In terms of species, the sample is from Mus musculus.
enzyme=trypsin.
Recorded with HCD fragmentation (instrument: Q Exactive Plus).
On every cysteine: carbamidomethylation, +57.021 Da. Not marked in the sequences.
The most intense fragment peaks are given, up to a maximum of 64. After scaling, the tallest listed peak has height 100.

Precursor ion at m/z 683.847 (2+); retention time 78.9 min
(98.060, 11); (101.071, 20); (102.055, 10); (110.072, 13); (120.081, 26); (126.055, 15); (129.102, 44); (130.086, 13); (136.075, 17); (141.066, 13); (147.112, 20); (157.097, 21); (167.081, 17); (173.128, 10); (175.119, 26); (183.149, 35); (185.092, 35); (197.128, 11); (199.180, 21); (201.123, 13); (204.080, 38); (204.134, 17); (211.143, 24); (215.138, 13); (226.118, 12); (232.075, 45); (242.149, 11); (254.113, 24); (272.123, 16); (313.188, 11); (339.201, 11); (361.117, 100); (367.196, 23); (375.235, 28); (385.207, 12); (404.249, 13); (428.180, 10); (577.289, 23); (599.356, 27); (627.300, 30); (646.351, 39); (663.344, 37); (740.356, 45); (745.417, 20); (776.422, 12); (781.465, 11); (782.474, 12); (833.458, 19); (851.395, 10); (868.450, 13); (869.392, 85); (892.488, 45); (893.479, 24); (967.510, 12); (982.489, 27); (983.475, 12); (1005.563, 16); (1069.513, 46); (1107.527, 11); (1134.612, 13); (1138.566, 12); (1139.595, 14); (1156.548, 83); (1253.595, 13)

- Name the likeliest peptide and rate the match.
  LPSSIEYSDLSR, probability 0.99

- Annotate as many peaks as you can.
  imm(E) at 102.055, imm(Y) at 136.075, y1 at 175.119, a2 at 183.149, b2 at 211.143, internal PSS-H2O at 254.113, internal PSS at 272.123, b4-H2O at 367.196, y3 at 375.235, b4 at 385.207, y5 at 577.289, y11²⁺ at 627.300, y6 at 740.356, y7-H2O at 851.395, y7 at 869.392, y8 at 982.489, y9 at 1069.513, y10 at 1156.548, y11 at 1253.595

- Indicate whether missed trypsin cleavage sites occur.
  No missed sites.